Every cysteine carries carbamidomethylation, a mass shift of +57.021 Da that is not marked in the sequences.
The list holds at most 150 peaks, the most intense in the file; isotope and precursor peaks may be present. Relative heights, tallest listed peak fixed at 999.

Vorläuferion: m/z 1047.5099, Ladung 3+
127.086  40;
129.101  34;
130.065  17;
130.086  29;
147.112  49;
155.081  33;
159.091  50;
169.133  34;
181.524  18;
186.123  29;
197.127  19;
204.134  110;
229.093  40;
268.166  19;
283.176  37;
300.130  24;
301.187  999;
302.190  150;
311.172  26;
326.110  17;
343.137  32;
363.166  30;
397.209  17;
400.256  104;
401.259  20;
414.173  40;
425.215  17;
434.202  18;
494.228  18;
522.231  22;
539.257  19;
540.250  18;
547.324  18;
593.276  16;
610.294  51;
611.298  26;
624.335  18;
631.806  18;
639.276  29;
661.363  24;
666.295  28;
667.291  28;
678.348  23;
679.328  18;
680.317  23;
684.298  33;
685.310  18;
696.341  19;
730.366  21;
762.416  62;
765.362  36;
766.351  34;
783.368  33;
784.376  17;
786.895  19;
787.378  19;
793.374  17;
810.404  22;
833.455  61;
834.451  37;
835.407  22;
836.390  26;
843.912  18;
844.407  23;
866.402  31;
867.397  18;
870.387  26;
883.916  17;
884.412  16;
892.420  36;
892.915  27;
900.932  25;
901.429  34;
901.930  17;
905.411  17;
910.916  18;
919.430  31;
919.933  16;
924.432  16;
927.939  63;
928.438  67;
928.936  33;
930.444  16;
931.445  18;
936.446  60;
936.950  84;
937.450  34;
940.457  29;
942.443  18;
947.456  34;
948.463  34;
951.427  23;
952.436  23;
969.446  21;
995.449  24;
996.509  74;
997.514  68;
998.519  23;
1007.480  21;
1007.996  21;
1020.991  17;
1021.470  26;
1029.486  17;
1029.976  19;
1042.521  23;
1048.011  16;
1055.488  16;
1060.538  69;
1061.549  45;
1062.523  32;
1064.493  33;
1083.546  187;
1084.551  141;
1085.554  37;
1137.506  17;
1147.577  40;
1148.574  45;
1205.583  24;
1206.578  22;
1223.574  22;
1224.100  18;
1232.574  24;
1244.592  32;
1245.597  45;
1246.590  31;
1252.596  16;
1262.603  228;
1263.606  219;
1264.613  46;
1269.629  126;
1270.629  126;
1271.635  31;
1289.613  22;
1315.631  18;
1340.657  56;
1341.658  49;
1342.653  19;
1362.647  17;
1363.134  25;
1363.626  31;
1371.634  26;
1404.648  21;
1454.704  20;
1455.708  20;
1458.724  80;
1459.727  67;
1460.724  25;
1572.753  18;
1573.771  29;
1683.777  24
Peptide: GPLENLADHLSDPVNNNAWSYATNFVPGK (secure, 99%)
Modifications: none; Formula: C140H206N38O45; Monoisotopic mass: 3139.4999 Da; Precursor mass error: +2.5 ppm; Bonds covered: 26 of 28; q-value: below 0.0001; Source protein: Chlorophyll a-b binding protein 8, chloroplastic (CAB8, P27490); Residues: 240-268; Protein's organism: Pisum sativum; Precursor neutral mass: 3139.508 Da; Residues the ladder does not order: G1-P2, P13-V14
Marked peaks: 147.112 -> y1 | 204.134 -> y2 | 301.187 -> y3 | 400.256 -> y4 | 547.324 -> y5 | 661.363 -> y6 | 762.416 -> y7 | 833.455 -> y8 | 996.509 -> y9 | 1083.546 -> y10 | 1269.629 -> y11 | 1340.657 -> y12 | 1454.704 -> y13 | 1223.574 -> y22²⁺ | 1315.631 -> y24²⁺ | 155.081 -> b2 | 268.166 -> b3 | 397.209 -> b4 | 624.335 -> b6 | 810.404 -> b8 | 947.456 -> b9 | 1060.538 -> b10 | 1147.577 -> b11 | 1262.603 -> b12 | 631.806 -> b12²⁺ | 1458.724 -> b14 | 1572.753 -> b15 | 786.895 -> b15²⁺ | 843.912 -> b16²⁺ | 900.932 -> b17²⁺ | 936.446 -> b18²⁺ | 1029.486 -> b19²⁺ | 129.101 -> y1-H2O | 130.086 -> y1-NH3 | 186.123 -> y2-H2O | 283.176 -> y3-H2O | 1252.596 -> y11-NH3 | 931.445 -> y17-NH3²⁺ | 494.228 -> b5-NH3 | 678.348 -> b7-NH3 | 793.374 -> b8-NH3 | 930.444 -> b9-NH3 | 1042.521 -> b10-H2O | 1244.592 -> b12-H2O | 835.407 -> b16-NH3²⁺ | 892.420 -> b17-NH3²⁺ | 927.939 -> b18-NH3²⁺ | 1020.991 -> b19-NH3²⁺ | 1064.493 -> b20-NH3²⁺ | 127.086 -> a2 | 169.133 -> int PV-CO | 197.127 -> int PV | 229.093 -> int NN | 300.130 -> int NNA | 311.172 -> int PVN | 343.137 -> int NNN | 363.166 -> int TNF | 414.173 -> int NNNA | 425.215 -> int PVNN | 434.202 -> int ATNF | 539.257 -> int PVNNN | 610.294 -> int PVNNNA | 159.091 -> imm W | 302.190 -> y3+i | 401.259 -> y4+i | 611.298 -> int PVNNNA+i | 834.451 -> y8+i | 844.407 -> b16²⁺+i | 892.915 -> b17-NH3²⁺+i | 901.429 -> b17²⁺+i | 901.930 -> b17²⁺+2i | 928.438 -> b18-NH3²⁺+i | 928.936 -> b18-NH3²⁺+2i | 936.950 -> b18²⁺+i | 937.450 -> b18²⁺+2i | 948.463 -> b9+i | 997.514 -> y9+i | 998.519 -> y9+2i | 1061.549 -> b10+i | 1084.551 -> y10+i | 1085.554 -> y10+2i | 1148.574 -> b11+i | 1245.597 -> b12-H2O+i | 1246.590 -> b12-H2O+2i | 1263.606 -> b12+i | 1264.613 -> b12+2i | 1270.629 -> y11+i | 1271.635 -> y11+2i | 1341.658 -> y12+i | 1342.653 -> y12+2i | 1455.708 -> y13+i | 1459.727 -> b14+i | 1460.724 -> b14+2i

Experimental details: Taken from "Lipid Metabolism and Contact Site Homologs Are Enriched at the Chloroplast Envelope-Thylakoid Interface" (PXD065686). organism=Lathyrus oleraceus. Sample details: material: chloroplast membrane fraction; extract: sucrose gradient membrane fraction, in-gel tryptic digest. Digestion enzyme: trypsin. Tandem mass spectra were obtained on Orbitrap Eclipse.